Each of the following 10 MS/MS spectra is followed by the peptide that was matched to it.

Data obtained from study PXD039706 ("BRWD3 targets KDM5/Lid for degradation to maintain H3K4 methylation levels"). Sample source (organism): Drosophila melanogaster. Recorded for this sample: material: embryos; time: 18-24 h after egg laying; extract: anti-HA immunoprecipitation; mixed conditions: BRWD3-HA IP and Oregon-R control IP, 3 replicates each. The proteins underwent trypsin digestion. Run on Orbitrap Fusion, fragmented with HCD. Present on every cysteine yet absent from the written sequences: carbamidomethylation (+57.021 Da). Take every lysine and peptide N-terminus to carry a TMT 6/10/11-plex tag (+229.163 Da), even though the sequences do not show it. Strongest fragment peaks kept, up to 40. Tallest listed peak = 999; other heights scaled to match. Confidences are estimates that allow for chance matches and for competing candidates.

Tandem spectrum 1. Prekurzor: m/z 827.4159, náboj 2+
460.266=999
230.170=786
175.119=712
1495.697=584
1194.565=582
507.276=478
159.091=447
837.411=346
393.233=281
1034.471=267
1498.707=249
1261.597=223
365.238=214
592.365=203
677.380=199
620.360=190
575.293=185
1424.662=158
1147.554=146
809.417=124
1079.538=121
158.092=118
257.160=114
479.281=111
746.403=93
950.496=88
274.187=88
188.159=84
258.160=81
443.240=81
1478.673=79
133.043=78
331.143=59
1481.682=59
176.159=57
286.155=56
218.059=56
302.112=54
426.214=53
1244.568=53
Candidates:
#1 YNIGCIEDWVR	very strong, 99%
Monoisotopic mass: 1652.8184 Da | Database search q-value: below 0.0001 | Neutral mass: 1652.817 Da
Assigned peaks: immonium C(cam) (133.043) | y1-NH3 (158.092) | immonium W (159.091) | y1 (175.119) | internal GC (218.059) | intact tag (230.170) | y2-NH3 (257.160) | internal WV-CO (258.160) | y2 (274.187) | internal WV (286.155) | internal DW (302.112) | internal IGC (331.143) | a1 (365.238) | b1 (393.233) | y3-NH3 (443.240) | y3 (460.266) | a2 (479.281) | b2 (507.276) | y4 (575.293) | a3 (592.365) | b3 (620.360) | b4 (677.380) | a5 (809.417) | b5 (837.411) | b6 (950.496) | y8 (1034.471) | b7 (1079.538) | y9 (1147.554) | b8 (1194.565) | y10-NH3 (1244.568) | y10 (1261.597)

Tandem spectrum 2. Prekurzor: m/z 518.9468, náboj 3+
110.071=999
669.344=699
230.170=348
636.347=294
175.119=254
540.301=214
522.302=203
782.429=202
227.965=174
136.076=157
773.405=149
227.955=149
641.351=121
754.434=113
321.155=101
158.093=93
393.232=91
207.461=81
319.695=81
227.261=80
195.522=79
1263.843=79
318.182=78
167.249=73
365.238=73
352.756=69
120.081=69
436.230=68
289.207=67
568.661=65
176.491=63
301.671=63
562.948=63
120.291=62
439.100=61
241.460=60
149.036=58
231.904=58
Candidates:
#1 YFELHNAIYR	very strong, 99%
Monoisotopic mass: 1553.8194 Da | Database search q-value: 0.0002 | From protein: Methionine--tRNA ligase, cytoplasmic (MetRS, A1ZBE9) | Neutral mass: 1553.819 Da
Assigned peaks: immonium H (110.071) | immonium F (120.081) | immonium Y (136.076) | y1-NH3 (158.093) | y1 (175.119) | intact tag (230.170) | y2-NH3 (321.155) | a1 (365.238) | b1 (393.232) | internal LHNA (436.230) | y4 (522.302) | b2 (540.301) | y5 (636.347) | a3 (641.351) | b3 (669.344) | a4 (754.434) | y6 (773.405) | b4 (782.429)

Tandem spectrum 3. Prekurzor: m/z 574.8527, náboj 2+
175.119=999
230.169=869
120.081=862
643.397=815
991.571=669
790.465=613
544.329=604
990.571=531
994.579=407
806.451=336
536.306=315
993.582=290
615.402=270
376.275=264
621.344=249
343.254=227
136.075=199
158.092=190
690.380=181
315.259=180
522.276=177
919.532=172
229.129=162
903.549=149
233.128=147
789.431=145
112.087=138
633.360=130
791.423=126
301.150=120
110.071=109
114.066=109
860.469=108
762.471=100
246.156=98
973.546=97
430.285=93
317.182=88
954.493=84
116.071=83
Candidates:
#1 LSNVFLAR	very strong, 99%
Monoisotopic mass: 1147.6916 Da | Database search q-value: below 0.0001 | Neutral mass: 1147.691 Da
Assigned peaks: immonium R-NH3 (112.087) | immonium F (120.081) | y1-NH3 (158.092) | y1 (175.119) | y2-NH3 (229.129) | intact tag (230.169) | y2 (246.156) | internal SNV (301.150) | a1 (315.259) | b1 (343.254) | b2 (430.285) | b3 (544.329) | a4 (615.402) | b4 (643.397) | a5 (762.471) | y7-NH3 (789.431) | b5 (790.465) | y7 (806.451) | b6 (903.549)

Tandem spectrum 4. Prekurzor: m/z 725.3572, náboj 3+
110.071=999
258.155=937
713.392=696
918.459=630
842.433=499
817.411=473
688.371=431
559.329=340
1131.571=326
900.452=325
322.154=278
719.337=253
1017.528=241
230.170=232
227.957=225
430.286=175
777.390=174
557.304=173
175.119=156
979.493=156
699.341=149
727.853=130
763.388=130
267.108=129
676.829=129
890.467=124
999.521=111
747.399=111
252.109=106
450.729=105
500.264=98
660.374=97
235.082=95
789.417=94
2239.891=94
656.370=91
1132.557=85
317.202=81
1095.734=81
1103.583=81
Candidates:
#1 SLEEETVNHEGVLADM(+15.99)R	very strong, 99%
Monoisotopic mass: 2173.0524 Da | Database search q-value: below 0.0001 | Neutral mass: 2173.050 Da
Assigned peaks: immonium H (110.071) | y1 (175.119) | intact tag (230.170) | internal NH (252.109) | y2-CH4SO (258.155) | internal HE (267.108) | b1 (317.202) | y2 (322.154) | b2 (430.286) | y5-CH4SO (557.304) | b3 (559.329) | y6-CH4SO (656.370) | a4 (660.374) | b4 (688.371) | b10^2 (699.341) | y7-CH4SO (713.392) | b11-NH3^2 (719.337) | b11^2 (727.853) | y7 (777.390) | a5 (789.417) | b5 (817.411) | y8-CH4SO (842.433) | a6 (890.467) | b6-H2O (900.452) | b6 (918.459) | y9-CH4SO (979.493) | b7-H2O (999.521) | b7 (1017.528) | a8 (1103.583) | b8 (1131.571)

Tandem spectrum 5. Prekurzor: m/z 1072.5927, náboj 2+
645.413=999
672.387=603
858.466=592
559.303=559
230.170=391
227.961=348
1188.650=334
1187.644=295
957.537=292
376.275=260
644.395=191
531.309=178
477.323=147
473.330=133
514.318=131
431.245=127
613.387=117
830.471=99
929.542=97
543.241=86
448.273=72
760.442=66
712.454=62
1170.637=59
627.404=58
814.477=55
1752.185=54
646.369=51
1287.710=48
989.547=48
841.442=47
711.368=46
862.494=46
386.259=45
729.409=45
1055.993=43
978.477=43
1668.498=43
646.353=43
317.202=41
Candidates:
#1 SNQIWVPTGATDPATK	very strong, 99%
Monoisotopic mass: 2143.1679 Da | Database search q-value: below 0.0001 | From protein: Protein 4.1 homolog (cora, Q9V8R9) | Neutral mass: 2143.171 Da
Assigned peaks: intact tag (230.170) | b1 (317.202) | y1 (376.275) | b2 (431.245) | y2 (477.323) | a3 (531.309) | internal PTGATD (543.241) | b3 (559.303) | y4-H2O (627.404) | a4 (644.395) | y4 (645.413) | b4 (672.387) | y5 (760.442) | a5 (830.471) | b5-NH3 (841.442) | b5 (858.466) | a6 (929.542) | b6 (957.537) | y8 (989.547) | y10 (1187.644) | y10 M+1 (1188.650)

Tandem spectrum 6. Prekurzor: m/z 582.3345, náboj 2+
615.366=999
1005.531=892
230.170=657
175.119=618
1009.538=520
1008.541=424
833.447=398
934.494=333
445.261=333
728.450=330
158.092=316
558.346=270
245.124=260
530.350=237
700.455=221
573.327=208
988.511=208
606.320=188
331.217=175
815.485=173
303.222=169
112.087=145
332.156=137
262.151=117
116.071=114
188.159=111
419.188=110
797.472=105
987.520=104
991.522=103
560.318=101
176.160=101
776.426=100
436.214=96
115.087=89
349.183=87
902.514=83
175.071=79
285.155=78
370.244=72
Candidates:
#1 TGGIGLSSSR	very strong, 99%
Monoisotopic mass: 1162.6509 Da | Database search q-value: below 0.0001 | From protein: Myosin heavy chain, non-muscle (zip, Q99323) | Neutral mass: 1162.654 Da
Assigned peaks: immonium R-NH3 (112.087) | y1-NH3 (158.092) | internal SS (175.071) | y1 (175.119) | intact tag (230.170) | y2-NH3 (245.124) | y2 (262.151) | internal GGIG (285.155) | a1 (303.222) | b1 (331.217) | y3-NH3 (332.156) | y3 (349.183) | y4-NH3 (419.188) | y4 (436.214) | b3 (445.261) | a4 (530.350) | b4 (558.346) | precursor-H2O^2 (573.327) | y6 (606.320) | b5 (615.366) | a6 (700.455) | b6 (728.450) | y8 (776.426) | b7-H2O (797.472) | b7 (815.485) | y9 (833.447) | b8 (902.514)

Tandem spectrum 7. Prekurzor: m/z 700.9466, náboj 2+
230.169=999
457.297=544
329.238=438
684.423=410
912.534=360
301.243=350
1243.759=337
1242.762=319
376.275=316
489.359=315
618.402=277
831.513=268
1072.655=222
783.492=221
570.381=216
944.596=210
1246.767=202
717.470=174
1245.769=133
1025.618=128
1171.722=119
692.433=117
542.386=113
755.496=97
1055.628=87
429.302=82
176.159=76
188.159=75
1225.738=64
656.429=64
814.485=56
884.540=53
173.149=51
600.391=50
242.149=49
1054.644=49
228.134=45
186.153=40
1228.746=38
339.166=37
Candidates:
#1 VQLNVELK	very strong, 99%
Monoisotopic mass: 1399.8804 Da | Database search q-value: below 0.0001 | From protein: Staphylococcal nuclease domain-containing protein 1 (Tudor-SN, Q9W0S7) | Neutral mass: 1399.879 Da
Assigned peaks: internal LN (228.134) | intact tag (230.169) | internal QL (242.149) | a1 (301.243) | b1 (329.238) | y1 (376.275) | a2 (429.302) | b2 (457.297) | y2 (489.359) | a3 (542.386) | b3 (570.381) | y3-H2O (600.391) | y3 (618.402) | a4 (656.429) | b4 (684.423) | precursor-NH3^2 (692.433) | y4 (717.470) | a5 (755.496) | b5 (783.492) | y5-NH3 (814.485) | y5 (831.513) | a6 (884.540) | b6 (912.534) | y6 (944.596) | b7 (1025.618) | y7-H2O (1054.644) | y7-NH3 (1055.628) | y7 (1072.655)

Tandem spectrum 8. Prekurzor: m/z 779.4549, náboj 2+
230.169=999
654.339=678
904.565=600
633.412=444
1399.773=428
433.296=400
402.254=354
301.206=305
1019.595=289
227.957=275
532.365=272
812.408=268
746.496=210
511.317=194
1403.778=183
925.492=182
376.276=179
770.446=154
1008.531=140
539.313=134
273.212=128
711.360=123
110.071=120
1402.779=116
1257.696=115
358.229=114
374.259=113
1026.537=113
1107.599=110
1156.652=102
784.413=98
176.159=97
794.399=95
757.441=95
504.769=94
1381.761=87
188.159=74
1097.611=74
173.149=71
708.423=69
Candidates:
#1 ATHDGTITVGK	very strong, 99%
Monoisotopic mass: 1556.8928 Da | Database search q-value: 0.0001 | Neutral mass: 1556.895 Da
Assigned peaks: immonium H (110.071) | intact tag (230.169) | a1 (273.212) | b1 (301.206) | a2 (374.259) | y1 (376.276) | b2 (402.254) | y2 (433.296) | b8-H2O^2 (504.769) | a3 (511.317) | y3 (532.365) | b3 (539.313) | y4 (633.412) | b4 (654.339) | b5 (711.360) | y5 (746.496) | precursor-H2O^2 (770.446) | a6 (784.413) | b6-H2O (794.399) | b6 (812.408) | y7 (904.565) | b7 (925.492) | b8-H2O (1008.531) | y8 (1019.595) | b8 (1026.537) | b9-H2O (1107.599) | y9 (1156.652) | y10 (1257.696)

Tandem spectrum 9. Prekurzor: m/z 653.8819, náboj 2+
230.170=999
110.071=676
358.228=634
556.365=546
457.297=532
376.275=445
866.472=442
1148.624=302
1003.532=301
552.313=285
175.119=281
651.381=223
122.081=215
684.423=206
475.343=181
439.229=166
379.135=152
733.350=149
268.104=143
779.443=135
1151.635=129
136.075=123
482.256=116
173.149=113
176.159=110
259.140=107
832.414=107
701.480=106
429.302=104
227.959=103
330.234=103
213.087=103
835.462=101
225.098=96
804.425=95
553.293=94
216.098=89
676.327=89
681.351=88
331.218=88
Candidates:
#1 TCGQGVVK	strong, 90%
Monoisotopic mass: 1305.7481 Da | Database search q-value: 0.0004 | From protein: GH09510p (CG7159, Q9VSK1) | Neutral mass: 1305.749 Da
Assigned peaks: intact tag (230.170) | b1 (331.218) | y1 (376.275) | y2 (475.343) | b4 (676.327) | b5 (733.350) | a6 (804.425) | b6 (832.414)

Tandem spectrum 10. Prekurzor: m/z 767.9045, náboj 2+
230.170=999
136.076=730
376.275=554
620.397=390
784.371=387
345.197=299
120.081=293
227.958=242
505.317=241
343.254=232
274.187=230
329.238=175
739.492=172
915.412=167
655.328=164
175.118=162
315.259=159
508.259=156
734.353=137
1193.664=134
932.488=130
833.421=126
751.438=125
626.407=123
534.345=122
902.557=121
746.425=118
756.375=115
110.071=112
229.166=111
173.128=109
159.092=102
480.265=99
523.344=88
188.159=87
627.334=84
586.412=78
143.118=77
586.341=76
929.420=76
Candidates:
#1 DYFEMPFK	very strong, 99%
Monoisotopic mass: 1533.7943 Da | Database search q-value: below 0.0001 | From protein: Membrane-bound acylglycerophosphatidylinositol O-acyltransferase frj (frj, Q9VMD5) | Neutral mass: 1533.794 Da
Assigned peaks: immonium F (120.081) | immonium Y (136.076) | intact tag (230.170) | b1 (345.197) | y1 (376.275) | a2 (480.265) | b2 (508.259) | y2 (523.344) | y3 (620.397) | a3 (627.334) | b3 (655.328) | y4 (751.438) | a4 (756.375) | b4 (784.371) | b5 (915.412)